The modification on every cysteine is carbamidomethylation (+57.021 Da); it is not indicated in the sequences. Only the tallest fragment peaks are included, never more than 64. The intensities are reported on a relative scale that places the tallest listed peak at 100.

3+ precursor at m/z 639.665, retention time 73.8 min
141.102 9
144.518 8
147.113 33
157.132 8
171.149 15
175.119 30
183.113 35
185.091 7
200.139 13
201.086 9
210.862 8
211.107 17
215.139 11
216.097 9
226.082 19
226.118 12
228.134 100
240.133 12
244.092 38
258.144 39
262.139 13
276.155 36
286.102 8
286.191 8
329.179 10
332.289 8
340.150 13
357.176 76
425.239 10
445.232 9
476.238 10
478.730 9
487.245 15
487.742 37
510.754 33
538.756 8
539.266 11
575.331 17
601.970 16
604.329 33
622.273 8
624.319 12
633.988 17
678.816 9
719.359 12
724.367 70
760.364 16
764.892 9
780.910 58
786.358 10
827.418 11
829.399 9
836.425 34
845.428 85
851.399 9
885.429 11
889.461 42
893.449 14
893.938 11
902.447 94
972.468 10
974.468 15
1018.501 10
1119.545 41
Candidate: INEIAEKTEGIDKAEEK [near certain]
Chemical formula: C81H137N21O32; Matched intensity: 69%; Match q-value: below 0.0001; From protein: Dynactin subunit 2 (TRIADDRAFT_54892, B3RTA3); Measured neutral mass: 1915.973 Da
Peak identities:
ion	m/z
y1	147.113
a2	200.139
internal AE	201.086
b2-NH3	211.107
internal NE-CO	216.097
internal NE-H2O	226.082
b2	228.134
internal NE	244.092
y2-H2O	258.144
y2	276.155
a3	329.179
b3-NH3	340.150
b3	357.176
y8++	445.232
y4	476.238
y16+++	601.970
y5	604.329
y11++	624.319
p-NH3+++	633.988
y6	719.359
y13++	724.367
y14++	780.910
y15-H2O++	836.425
y15++	845.428
y8	889.461
y16-H2O++	893.449
y16-NH3++	893.938
y16++	902.447
y9	1018.501
y10	1119.545

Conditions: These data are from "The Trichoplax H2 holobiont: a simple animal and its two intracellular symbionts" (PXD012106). The sample was obtained from Trichoplax sp. H2. Sample conditions: material: whole animals. Peptides were produced with trypsin as the protease. Tandem mass spectra were obtained on Q Exactive by means of HCD fragmentation.